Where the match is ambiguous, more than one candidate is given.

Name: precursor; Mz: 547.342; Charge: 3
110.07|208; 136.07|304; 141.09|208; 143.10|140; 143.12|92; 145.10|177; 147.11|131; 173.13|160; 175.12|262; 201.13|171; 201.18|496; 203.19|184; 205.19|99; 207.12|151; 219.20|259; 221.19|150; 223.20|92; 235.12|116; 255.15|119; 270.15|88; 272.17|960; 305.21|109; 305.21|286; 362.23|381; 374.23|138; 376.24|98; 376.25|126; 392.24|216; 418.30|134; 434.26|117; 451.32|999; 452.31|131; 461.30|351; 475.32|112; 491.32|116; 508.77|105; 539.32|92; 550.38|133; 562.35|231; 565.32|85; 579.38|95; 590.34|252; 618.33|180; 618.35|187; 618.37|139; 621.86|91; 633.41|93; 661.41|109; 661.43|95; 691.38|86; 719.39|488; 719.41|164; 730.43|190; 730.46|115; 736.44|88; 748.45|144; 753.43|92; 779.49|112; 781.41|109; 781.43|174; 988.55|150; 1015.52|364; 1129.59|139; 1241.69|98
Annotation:
- 305.21: intact tag
- 392.24: b1
- 451.32: y1
- 491.32: b2
- 562.35: y2-NH3
- 579.38: y2
- 661.41: b4
- 730.43: b5-H2O
- 748.45: b5
- 779.49: y4
Matches:
1. (itraq8)-SVGLSLSLQK(itraq8) (99%)
Mods: an iTRAQ 8-plex tag on the N-terminus and an iTRAQ 8-plex tag on K10 | Formula: C59[13C]14H130N18[15N]2O21 | Monoisotopic mass: 1639.0130 Da | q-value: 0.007 | Measured neutral mass: 1639.004 Da

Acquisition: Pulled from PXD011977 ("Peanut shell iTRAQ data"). This one is from Arachis hypogaea. The sample: run type: fraction series; material: shell; extract: high-pH reversed-phase peptide fraction; itraq channels: mixed treatment conditions. Enzyme used for proteolysis: trypsin. Measurements were performed with TripleTOF 5600 as the instrument.